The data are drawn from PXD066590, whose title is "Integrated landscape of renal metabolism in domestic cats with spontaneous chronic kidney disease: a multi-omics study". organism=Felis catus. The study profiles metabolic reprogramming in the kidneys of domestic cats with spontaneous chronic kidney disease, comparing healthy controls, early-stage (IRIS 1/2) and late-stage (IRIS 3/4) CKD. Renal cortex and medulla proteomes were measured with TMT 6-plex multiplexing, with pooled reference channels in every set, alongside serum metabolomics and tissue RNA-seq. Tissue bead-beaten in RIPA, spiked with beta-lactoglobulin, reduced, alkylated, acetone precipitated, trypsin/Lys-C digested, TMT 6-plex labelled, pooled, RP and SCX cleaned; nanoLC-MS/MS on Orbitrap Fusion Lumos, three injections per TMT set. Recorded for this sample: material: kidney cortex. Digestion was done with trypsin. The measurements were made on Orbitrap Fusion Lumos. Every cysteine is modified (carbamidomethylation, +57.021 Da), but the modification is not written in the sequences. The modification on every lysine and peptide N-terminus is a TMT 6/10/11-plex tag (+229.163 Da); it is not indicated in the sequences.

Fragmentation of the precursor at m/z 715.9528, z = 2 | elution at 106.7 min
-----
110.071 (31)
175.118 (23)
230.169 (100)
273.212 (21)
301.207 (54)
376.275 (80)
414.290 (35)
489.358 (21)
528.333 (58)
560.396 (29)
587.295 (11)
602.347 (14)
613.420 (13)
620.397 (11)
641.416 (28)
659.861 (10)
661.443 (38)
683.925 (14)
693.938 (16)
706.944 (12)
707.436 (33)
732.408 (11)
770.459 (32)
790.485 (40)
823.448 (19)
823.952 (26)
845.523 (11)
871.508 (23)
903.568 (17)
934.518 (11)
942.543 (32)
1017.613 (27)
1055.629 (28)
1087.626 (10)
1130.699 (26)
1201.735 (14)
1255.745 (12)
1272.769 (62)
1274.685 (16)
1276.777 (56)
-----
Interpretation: ALNIETAIK (99%)
PTMs: only the fixed ones; Intensity explained: 66%; Source protein: Annexin (ANXA2, A0ABI8A2I2); Position in protein: 67-75; Organism: Felis catus; Neutral mass: 1429.891 Da
Fragment ions:
| m/z | ion |
|---|---|
| 230.169 | whole tag |
| 273.212 | a(1) |
| 301.207 | b(1) |
| 376.275 | y(1) |
| 414.290 | b(2) |
| 489.358 | y(2) |
| 528.333 | b(3) |
| 560.396 | y(3) |
| 613.420 | a(4) |
| 641.416 | b(4) |
| 661.443 | y(4) |
| 706.944 | p-H2O++ |
| 707.436 | p-NH3++ |
| 770.459 | b(5) |
| 790.485 | y(5) |
| 871.508 | b(6) |
| 903.568 | y(6) |
| 942.543 | b(7) |
| 1017.613 | y(7) |
| 1055.629 | b(8) |
| 1130.699 | y(8) |